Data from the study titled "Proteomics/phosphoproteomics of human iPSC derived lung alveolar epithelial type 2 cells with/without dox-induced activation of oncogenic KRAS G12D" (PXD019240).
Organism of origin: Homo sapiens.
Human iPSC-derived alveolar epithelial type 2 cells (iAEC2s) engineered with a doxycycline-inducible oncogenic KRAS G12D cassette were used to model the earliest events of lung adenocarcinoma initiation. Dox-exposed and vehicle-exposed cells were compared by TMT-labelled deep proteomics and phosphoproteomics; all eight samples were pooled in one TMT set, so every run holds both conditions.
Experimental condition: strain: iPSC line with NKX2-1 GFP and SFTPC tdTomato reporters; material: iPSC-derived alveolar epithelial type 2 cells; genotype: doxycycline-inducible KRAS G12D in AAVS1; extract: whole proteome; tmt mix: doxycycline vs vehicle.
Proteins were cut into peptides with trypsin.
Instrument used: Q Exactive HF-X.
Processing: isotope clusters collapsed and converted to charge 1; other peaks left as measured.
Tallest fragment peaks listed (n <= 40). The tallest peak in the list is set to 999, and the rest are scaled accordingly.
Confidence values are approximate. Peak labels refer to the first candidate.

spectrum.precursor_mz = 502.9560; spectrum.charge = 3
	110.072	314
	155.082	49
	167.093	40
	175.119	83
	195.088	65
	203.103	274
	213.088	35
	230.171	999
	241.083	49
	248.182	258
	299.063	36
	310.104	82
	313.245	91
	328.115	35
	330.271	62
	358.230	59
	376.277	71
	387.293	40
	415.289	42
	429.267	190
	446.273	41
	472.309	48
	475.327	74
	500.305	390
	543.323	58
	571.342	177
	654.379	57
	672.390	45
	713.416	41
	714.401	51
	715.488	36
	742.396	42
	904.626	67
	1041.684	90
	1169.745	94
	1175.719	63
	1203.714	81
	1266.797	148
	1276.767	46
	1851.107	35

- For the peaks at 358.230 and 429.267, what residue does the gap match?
  The spacing comes out at 71.037. That corresponds to alanine (A), residue mass 71.037.

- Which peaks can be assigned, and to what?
  203.103 y2 | 358.230 b2 | 429.267 b3 | 500.305 b4 | 571.342 b5 | 672.390 b6 | 1203.714 b9 | 654.379 b6-18 | 472.309 a4 | 1175.719 a9 | 230.171 tag ion

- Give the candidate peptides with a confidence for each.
  [+229.1629]-GAAAATSSK[+229.1629]TPS
Conf.: 0.99

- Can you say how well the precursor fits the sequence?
  The computed m/z is 502.9558; the error is therefore +0.4 ppm.